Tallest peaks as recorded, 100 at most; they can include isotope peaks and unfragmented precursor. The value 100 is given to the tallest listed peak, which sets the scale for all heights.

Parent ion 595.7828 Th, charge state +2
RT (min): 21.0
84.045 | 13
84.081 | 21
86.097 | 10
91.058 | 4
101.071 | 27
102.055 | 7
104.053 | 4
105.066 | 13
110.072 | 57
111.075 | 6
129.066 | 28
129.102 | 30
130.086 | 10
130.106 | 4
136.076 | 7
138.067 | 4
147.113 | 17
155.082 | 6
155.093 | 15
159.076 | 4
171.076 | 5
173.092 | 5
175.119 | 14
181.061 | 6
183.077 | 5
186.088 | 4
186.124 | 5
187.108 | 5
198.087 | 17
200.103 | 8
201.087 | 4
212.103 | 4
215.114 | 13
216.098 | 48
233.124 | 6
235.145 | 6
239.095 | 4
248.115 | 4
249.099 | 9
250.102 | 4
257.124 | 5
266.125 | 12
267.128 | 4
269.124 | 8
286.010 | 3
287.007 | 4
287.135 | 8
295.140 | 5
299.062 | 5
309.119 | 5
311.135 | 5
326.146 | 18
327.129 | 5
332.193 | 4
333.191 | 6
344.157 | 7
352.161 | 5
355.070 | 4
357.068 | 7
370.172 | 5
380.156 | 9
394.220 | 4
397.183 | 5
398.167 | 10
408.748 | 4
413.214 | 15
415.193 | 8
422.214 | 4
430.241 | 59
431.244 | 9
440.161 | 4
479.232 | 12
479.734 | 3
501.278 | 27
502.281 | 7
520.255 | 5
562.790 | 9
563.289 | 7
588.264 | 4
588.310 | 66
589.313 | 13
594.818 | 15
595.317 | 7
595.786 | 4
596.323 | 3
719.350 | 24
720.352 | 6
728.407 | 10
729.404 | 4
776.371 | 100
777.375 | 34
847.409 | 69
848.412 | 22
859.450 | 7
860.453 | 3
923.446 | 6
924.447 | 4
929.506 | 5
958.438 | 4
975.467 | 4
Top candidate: GASQAGMSAPGTR
How sure: 99%
Alternative assignments: none close
Modified residues: none | Elemental formula: C46H79N17O18S | Share of listed intensity explained: 60% | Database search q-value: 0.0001 | Protein match: Calponin (CNN3, A0A671X878) | Taxon: Sparus aurata | Residues whose order the peaks leave open: G1-A2, G11-T12
Matched peaks:
| m/z | ion |
|---|---|
| 84.045 | imm. Q-NH3 |
| 101.071 | a2 |
| 104.053 | imm. M |
| 129.066 | b2 |
| 155.082 | PG internal |
| 159.076 | AS internal |
| 175.119 | y1 |
| 198.087 | b3-H2O |
| 200.103 | QA internal |
| 216.098 | b3 |
| 257.124 | QAG internal |
| 269.124 | ASQ-H2O internal |
| 287.135 | ASQ internal |
| 326.146 | b4-H2O |
| 327.129 | b4-NH3 |
| 333.191 | y3 |
| 344.157 | b4 |
| 397.183 | b5-H2O |
| 398.167 | b5-NH3 |
| 413.214 | y4-NH3 |
| 415.193 | b5 |
| 430.241 | y4 |
| 431.244 | y4 isotope |
| 479.232 | y10-H2O++ |
| 479.734 | y10-H2O++ isotope |
| 501.278 | y5 |
| 502.281 | y5 isotope |
| 588.310 | y6 |
| 589.313 | y6 isotope |
| 595.786 | p++ |
| 719.350 | y7 |
| 720.352 | y7 isotope |
| 776.371 | y8 |
| 777.375 | y8 isotope |
| 847.409 | y9 |
| 848.412 | y9 isotope |
| 958.438 | y10-NH3 |
| 975.467 | y10 |

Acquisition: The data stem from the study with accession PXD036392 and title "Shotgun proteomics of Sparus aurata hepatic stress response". The origin of the sample is Sparus aurata. Experimental condition: material: liver; trial: overcrowding; time: 54 days. Digestion of the proteins employed trypsin. Data were collected on Q Exactive.